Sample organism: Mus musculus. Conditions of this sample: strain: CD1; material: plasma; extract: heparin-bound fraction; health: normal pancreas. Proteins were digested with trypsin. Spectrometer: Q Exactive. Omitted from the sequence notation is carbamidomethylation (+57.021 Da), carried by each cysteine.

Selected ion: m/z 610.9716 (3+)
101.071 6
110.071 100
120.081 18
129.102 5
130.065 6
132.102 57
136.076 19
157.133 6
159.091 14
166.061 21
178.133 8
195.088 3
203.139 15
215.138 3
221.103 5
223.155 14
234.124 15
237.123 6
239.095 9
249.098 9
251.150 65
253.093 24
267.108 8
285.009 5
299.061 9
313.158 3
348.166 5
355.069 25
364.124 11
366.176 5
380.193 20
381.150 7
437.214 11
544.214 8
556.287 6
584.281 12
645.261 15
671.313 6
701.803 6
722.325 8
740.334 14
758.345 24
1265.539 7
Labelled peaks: y1 +L at 132.102; y2 +A at 203.139; b2 +LH at 251.150; b3 +E at 380.193; b4 +G at 437.214; b5 +F at 584.281; b6 +S at 671.313; b7 +S at 758.345; b7-H2O at 740.334; a2 at 223.155; a5 at 556.287; internal IT at 215.138; internal HE-H2O at 249.098; internal HD at 253.093; internal HE at 267.108; internal HDL at 366.176; internal QHD at 381.150; internal YQHD at 544.214; imm(Q) at 101.071; imm(H) at 110.071; imm(F) at 120.081; imm(Y) at 136.076
Candidates:
#1 LHEGFSSITYQHDLAL: confident
Molecular formula: C83H123N21O26
Calculated mass: 1829.8948 Da
Precursor mass error: -1.0 ppm
Bonds covered: 8 of 15
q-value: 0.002
Protein match: Coagulation factor XII (F12, Q80YC5)
Position in protein: 431-446
Taxon: Mus musculus
Stretches of unproven order: L1-H2, I8-L14